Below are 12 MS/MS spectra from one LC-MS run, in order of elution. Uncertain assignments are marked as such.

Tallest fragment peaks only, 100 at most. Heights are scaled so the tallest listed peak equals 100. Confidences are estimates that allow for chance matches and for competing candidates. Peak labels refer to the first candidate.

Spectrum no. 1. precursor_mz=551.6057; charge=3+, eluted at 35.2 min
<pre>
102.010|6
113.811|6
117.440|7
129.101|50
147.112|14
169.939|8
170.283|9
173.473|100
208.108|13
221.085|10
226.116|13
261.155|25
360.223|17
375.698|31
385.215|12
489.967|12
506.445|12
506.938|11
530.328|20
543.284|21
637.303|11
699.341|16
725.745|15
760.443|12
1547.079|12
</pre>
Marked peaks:
mz,ion
129.101,y1-H2O
147.112,y1
261.155,y2
360.223,y3
385.215,b3
530.328,y5
543.284,b5
699.341,b7-H3PO4
ID: LDRTGSS(+79.97)PTQGIVNK
Conf.: leaning
Lower-ranked matches: LDRTGS(+79.97)SPTQGIVNK, doubtful
Positional isomers that this scan does not fully resolve.

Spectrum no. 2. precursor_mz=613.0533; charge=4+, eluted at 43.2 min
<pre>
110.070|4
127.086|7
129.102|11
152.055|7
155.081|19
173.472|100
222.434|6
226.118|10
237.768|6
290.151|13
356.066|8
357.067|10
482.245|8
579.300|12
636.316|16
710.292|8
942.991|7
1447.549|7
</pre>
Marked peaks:
mz,ion
110.070,immonium H
226.118,b2
290.151,y2
579.300,b5
ID: QPQPQRDSGTYEQPSPLIHDR
Conf.: tentative

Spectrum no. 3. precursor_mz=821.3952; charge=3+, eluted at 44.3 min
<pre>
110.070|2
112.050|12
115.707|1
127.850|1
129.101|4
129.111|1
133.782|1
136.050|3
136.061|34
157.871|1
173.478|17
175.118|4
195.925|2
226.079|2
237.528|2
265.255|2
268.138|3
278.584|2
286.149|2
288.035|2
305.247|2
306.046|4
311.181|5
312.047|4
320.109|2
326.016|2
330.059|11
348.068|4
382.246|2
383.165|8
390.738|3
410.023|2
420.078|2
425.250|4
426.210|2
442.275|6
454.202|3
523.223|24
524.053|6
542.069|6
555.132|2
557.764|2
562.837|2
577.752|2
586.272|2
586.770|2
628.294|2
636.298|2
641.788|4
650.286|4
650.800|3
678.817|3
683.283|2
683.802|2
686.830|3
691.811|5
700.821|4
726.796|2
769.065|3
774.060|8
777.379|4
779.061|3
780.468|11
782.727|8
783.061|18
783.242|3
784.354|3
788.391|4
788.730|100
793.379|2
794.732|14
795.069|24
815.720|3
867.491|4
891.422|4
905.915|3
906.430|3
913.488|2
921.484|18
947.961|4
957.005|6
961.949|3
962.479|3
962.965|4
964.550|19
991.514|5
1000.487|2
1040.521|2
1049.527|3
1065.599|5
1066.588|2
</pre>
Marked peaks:
mz,ion
110.070,immonium H
129.111,immonium R
175.118,y1
268.138,b2
311.181,internal PGR
383.165,b3
390.738,y8++
425.250,y4-NH3
426.210,a4
442.275,y4
454.202,b4
523.223,b5-H3PO4
586.272,b12-H3PO4++
586.770,b12-H3PO4++ iso1
700.821,b14-H3PO4++
780.468,y8
788.730,parent-H3PO4+++
815.720,parent-NH3+++
921.484,y19++
961.949,b20-H3PO4++
964.550,y10
991.514,y21-H3PO4++
1065.599,y11
ID: (-17.03)-QRDAS(+79.97)PGRGSHGQTPSPGALPLGR
Conf.: confident

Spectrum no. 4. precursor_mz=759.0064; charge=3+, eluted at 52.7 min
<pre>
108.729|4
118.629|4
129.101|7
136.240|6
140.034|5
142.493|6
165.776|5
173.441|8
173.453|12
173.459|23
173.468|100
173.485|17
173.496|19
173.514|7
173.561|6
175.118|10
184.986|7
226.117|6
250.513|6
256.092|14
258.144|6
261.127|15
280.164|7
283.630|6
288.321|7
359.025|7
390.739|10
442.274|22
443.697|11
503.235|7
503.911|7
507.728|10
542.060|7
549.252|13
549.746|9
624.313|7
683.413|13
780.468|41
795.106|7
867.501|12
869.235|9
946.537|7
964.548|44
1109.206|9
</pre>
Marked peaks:
mz,ion
175.118,y1
226.117,internal PGA
256.092,b3-H3PO4
390.739,y8++
442.274,y4
683.413,y7
780.468,y8
867.501,y9
946.537,y10-H2O
964.548,y10
ID: DAS(+79.97)PGRGSHGQT(+79.97)PSPGALPLGR
Conf.: tentative
Lower-ranked matches: DAS(+79.97)PGRGS(+79.97)HGQTPSPGALPLGR, doubtful; DASPGRGS(+79.97)HGQT(+79.97)PSPGALPLGR, doubtful
Positional isomers that this scan does not fully resolve.

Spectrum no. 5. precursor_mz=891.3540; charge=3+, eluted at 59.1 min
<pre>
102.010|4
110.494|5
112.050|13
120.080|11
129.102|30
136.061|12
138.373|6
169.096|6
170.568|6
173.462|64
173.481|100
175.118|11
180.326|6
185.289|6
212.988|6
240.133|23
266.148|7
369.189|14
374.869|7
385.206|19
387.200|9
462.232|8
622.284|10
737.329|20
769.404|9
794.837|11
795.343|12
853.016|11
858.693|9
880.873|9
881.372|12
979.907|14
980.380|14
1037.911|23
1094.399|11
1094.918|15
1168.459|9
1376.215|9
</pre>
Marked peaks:
mz,ion
120.080,immonium F
175.118,y1
240.133,b2
369.189,b3-H2O
385.206,y5++
387.200,b3
622.284,y9++
737.329,y11++
769.404,y5
794.837,y12++
795.343,y12++ iso1
858.693,parent-H3PO4+++
880.873,y14++
881.372,y14++ iso1
ID: (-17.03)-QKFNDS(+79.97)EGDDTEETEDYRQFR
Conf.: fairly confident

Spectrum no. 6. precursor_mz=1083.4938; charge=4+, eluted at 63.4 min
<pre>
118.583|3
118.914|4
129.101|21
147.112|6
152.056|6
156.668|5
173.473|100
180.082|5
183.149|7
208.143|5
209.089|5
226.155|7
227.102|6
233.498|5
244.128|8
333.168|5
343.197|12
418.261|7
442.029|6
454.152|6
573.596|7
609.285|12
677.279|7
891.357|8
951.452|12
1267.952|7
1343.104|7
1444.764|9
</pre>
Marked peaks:
mz,ion
129.101,y1-H2O
147.112,y1
227.102,b2-NH3
244.128,b2
343.197,b3
418.261,y4
1444.764,y14
ID: KDVPLGPEDPKEEDGSFDYS(+79.97)DEDNKPLQGSQTSLDGTIK
Conf.: doubtful
Lower-ranked matches: KDVPLGPEDPKEEDGS(+79.97)FDYSDEDNKPLQGSQTSLDGTIK, doubtful; KDVPLGPEDPKEEDGSFDY(+79.97)SDEDNKPLQGSQTSLDGTIK, doubtful; KDVPLGPEDPKEEDGSFDYSDEDNKPLQGSQTS(+79.97)LDGTIK, doubtful
Positional isomers that this scan does not fully resolve.

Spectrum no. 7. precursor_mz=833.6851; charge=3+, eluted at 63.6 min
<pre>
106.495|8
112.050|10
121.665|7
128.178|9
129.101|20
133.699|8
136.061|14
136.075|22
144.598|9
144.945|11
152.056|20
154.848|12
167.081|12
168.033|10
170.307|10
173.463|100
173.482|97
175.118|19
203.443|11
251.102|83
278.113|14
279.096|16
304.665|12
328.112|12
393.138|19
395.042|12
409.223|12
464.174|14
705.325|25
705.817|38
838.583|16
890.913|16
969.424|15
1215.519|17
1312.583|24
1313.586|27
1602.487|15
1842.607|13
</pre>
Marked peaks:
mz,ion
136.075,immonium Y
175.118,y1
251.102,a2
279.096,b2
393.138,b3
409.223,y3
464.174,b4
705.325,y12++
1215.519,y10
1312.583,y11
1313.586,y11 iso1
ID: DYNASASTIS(+79.97)PPSSMEEDKFSR
Conf.: leaning
Lower-ranked matches: DYNASAS(+79.97)TISPPSSMEEDKFSR, doubtful; DYNASAST(+79.97)ISPPSSMEEDKFSR, doubtful; DYNAS(+79.97)ASTISPPSSMEEDKFSR, doubtful
Positional isomers that this scan does not fully resolve.

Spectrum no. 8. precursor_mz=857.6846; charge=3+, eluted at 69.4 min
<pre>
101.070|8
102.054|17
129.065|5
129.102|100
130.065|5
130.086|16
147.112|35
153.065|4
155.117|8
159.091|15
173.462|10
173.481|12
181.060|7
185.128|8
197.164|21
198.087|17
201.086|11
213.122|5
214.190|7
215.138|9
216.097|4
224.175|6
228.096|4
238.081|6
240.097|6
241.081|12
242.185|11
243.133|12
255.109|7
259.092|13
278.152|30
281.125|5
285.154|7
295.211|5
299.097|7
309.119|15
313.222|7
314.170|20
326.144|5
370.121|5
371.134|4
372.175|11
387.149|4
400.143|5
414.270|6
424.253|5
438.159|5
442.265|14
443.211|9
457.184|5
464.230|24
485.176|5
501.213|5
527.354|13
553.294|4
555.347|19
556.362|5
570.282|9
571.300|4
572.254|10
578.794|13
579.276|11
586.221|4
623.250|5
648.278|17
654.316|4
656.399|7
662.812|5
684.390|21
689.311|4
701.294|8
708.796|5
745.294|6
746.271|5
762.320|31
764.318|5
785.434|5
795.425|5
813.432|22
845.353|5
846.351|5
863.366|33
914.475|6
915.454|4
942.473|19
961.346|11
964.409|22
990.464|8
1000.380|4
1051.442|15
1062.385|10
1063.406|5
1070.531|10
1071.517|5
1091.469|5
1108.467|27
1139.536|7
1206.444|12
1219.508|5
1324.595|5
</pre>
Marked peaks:
mz,ion
101.070,immonium Q
102.054,immonium E
129.102,y1-H2O
130.086,y1-NH3
147.112,y1
159.091,immonium W
185.128,internal IA
198.087,internal TN-H2O
201.086,internal AE
213.122,b4-NH3++
214.190,a2
215.138,internal EL-CO
216.097,internal TN
224.175,b2-H2O
241.081,internal EE-H2O
242.185,b2
243.133,internal EL
259.092,internal EE
278.152,y2
281.125,y4-H2O++
295.211,b3-H2O
313.222,b3
314.170,internal IAE
372.175,internal ELE
387.149,internal EEQ
414.270,a4
424.253,b4-H2O
442.265,b4
443.211,internal AELE
464.230,y3
501.213,internal ELEE
527.354,a5
555.347,b5
570.282,b10-H3PO4++
648.278,y5-H3PO4
656.399,a6
684.390,b6
762.320,y6-H3PO4
785.434,a7
795.425,b7-H2O
813.432,b7
863.366,y7-H3PO4
914.475,a8
942.473,b8
961.346,y7
964.409,y8-H3PO4
1051.442,y9-H3PO4
1062.385,y8
1070.531,b9
1108.467,y10-H3PO4
1206.444,y10
1219.508,b10-H2O
ID: KIAELEEEQS(+79.97)QGSTTNS(+79.97)DWMK
Conf.: confident

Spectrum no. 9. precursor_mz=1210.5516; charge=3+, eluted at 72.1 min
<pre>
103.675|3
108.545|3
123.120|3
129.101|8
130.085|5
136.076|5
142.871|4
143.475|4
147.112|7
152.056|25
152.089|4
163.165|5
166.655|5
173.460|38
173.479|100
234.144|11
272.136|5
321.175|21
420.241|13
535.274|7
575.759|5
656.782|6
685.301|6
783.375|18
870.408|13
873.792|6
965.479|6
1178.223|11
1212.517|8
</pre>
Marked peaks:
mz,ion
129.101,y1-H2O
130.085,y1-NH3
147.112,y1
152.089,y3-H2O++
234.144,y2
272.136,b2
321.175,y3
420.241,y4
535.274,y5
656.782,b11++
783.375,b6
870.408,b7
965.479,y9
ID: DRWPEVSPEDTQSLSLSEES(+79.97)PSKETSLDVSSK
Conf.: tentative
Lower-ranked matches: DRWPEVSPEDTQSLS(+79.97)LSEESPSKETSLDVSSK, doubtful; DRWPEVSPEDTQSLSLS(+79.97)EESPSKETSLDVSSK, doubtful; DRWPEVSPEDTQS(+79.97)LSLSEESPSKETSLDVSSK, doubtful
Positional isomers that this scan does not fully resolve.

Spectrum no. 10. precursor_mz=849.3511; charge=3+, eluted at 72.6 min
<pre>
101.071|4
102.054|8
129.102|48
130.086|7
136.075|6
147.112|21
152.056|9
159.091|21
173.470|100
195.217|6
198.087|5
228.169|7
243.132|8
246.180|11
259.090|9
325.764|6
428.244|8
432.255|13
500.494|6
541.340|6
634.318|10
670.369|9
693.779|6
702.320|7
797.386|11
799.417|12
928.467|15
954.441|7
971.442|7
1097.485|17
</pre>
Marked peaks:
mz,ion
101.071,immonium Q
102.054,immonium E
129.102,y1-H2O
130.086,y1-NH3
136.075,immonium Y
147.112,y1
159.091,immonium W
228.169,b2
243.132,internal EL
246.180,y2
259.090,internal EE
428.244,b4
432.255,y3
541.340,b5
634.318,y5
670.369,b6
797.386,y6
799.417,b7
928.467,b8
971.442,y8
1097.485,y10-H3PO4
ID: KVAELEEEQS(+79.97)QGS(+79.97)SSYSDWVK
Conf.: leaning
Lower-ranked matches: KVAELEEEQS(+79.97)QGSS(+79.97)SYSDWVK, doubtful; KVAELEEEQS(+79.97)QGSSS(+79.97)YSDWVK, doubtful
Positional isomers that this scan does not fully resolve.

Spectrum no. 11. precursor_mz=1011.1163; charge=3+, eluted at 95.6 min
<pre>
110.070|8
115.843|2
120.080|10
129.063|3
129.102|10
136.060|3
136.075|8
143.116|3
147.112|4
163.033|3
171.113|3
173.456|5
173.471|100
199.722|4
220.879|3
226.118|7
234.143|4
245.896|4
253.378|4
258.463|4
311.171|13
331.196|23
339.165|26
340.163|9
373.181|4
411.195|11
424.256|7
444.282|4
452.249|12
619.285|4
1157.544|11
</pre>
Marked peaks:
mz,ion
120.080,immonium F
129.102,y1-H2O
147.112,y1
234.143,y2
311.171,a3
331.196,y3
339.165,b3
411.195,internal APQN
424.256,a4
444.282,y4
452.249,b4
1157.544,y9
ID: (-17.03)-QNLLAPQNAVS(+79.97)SEETNDFKQET(+79.97)LPSK
Conf.: doubtful
Lower-ranked matches: (-17.03)-QNLLAPQNAVSS(+79.97)EETNDFKQET(+79.97)LPSK, doubtful; (-17.03)-QNLLAPQNAVS(+79.97)S(+79.97)EETNDFKQETLPSK, doubtful; (-17.03)-QNLLAPQNAVSSEET(+79.97)NDFKQET(+79.97)LPSK, doubtful
Positional isomers that this scan does not fully resolve.

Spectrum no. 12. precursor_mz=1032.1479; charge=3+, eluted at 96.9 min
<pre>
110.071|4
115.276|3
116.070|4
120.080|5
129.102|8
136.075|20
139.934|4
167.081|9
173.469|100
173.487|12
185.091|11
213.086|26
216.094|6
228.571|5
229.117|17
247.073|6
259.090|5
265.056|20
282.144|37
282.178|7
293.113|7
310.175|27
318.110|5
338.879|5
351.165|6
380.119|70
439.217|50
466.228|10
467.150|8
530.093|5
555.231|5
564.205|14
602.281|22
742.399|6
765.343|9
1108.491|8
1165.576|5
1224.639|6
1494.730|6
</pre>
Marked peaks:
mz,ion
116.070,y1
136.075,immonium Y
185.091,y2-H3PO4
229.117,internal VE
265.056,y2-H2O
282.144,y3-H3PO4
282.178,a3
293.113,internal EY
310.175,b3
380.119,y3
439.217,b4
466.228,y5-H3PO4
467.150,y4
564.205,y5
602.281,b5
765.343,b6
1108.491,b10
ID: (-17.03)-QVVEYYASQGISPGAPRPC(+57.02)TLATTPSPS(+79.97)P
Conf.: fairly confident

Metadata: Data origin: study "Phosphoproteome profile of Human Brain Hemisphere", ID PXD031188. Taxonomy: Homo sapiens. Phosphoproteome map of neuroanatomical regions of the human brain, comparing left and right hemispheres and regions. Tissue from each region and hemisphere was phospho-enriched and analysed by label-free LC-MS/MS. Conditions of this sample: material: brain, frontal cortex; hemisphere: left; extract: TiO2 phosphopeptide enrichment. Cleavage enzyme: trypsin. MS instrument: Orbitrap Fusion | fragmentation: HCD.